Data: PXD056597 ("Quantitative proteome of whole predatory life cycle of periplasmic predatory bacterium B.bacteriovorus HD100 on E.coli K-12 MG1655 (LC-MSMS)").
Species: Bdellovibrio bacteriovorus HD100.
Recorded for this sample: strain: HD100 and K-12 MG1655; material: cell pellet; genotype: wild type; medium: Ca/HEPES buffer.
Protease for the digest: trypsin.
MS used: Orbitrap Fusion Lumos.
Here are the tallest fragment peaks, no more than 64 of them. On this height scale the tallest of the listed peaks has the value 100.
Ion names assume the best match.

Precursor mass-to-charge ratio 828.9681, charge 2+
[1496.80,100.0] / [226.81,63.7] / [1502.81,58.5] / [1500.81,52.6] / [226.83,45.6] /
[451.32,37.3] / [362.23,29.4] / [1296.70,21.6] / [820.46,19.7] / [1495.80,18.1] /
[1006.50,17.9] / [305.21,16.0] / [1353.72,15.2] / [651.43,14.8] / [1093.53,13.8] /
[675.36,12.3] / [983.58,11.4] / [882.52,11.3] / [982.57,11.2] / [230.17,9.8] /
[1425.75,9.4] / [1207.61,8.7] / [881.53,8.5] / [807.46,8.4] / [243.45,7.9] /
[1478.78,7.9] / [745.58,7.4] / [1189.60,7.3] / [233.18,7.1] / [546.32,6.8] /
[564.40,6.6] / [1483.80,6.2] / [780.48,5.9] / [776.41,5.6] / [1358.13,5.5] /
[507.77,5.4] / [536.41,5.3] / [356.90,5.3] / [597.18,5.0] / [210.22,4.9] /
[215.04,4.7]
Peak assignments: 305.21 (whole tag), 362.23 (b1), 451.32 (y1), 546.32 (b3), 564.40 (y2), 651.43 (y3), 675.36 (b4), 776.41 (b5), 780.48 (y4), 881.53 (y5), 982.57 (y6), 983.58 (y6 iso1), 1006.50 (b7), 1093.53 (b8)
First choice: [+304.2071]-GPSETTESLK[+304.2071]
How sure: 99%
Close rivals: none
Precursor mass error: -0.6 ppm; Intensity explained: 27%; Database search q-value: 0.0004; Source protein: Uncharacterized protein (Bd0147, Q6MRE0); Taxon: Bdellovibrio bacteriovorus; Measured neutral mass: 1655.922 Da